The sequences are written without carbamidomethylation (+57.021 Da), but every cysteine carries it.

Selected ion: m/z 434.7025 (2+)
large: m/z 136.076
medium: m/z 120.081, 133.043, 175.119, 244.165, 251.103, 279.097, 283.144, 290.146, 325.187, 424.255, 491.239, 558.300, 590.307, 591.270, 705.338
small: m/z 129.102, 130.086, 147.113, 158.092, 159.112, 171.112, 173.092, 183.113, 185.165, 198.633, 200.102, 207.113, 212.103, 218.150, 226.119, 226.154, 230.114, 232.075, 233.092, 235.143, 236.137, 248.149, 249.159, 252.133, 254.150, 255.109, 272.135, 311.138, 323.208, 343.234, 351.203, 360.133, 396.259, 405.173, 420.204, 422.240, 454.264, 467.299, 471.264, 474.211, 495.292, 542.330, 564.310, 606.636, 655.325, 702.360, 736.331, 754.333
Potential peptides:
#1 YDVAMNR, 99%
Formula: C36H57N11O12S
Explained intensity: 37%
Source protein: Golgi phosphoprotein 3-like (GOLPH3L, Q9H4A5)
Protein's organism: Homo sapiens
Order not fixed by the main ion series: M5-N6
Fragment assignments: 136.076 immonium Y | 158.092 y1-17 | 175.119 y1 | 251.103 a2 | 272.135 y2-17 | 279.097 b2 | 420.204 y3 | 474.211 y4-17 | 491.239 y4 | 590.307 y5 | 705.338 y6

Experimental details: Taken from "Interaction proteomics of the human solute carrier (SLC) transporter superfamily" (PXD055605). The sample derives from Homo sapiens. Sample conditions: strain: HEK 293 Jump In T-REx; material: cells; genotype: overexpression of strep-HA-tagged SLC15A3; treatment: doxycycline induction; dose: 1 µg/mL doxycycline; time: 24 h induction; medium: high-glucose DMEM with 10% FBS; extract: StrepTactin affinity purification. enzyme=trypsin. MS/MS on Q Exactive, fragmentation by HCD.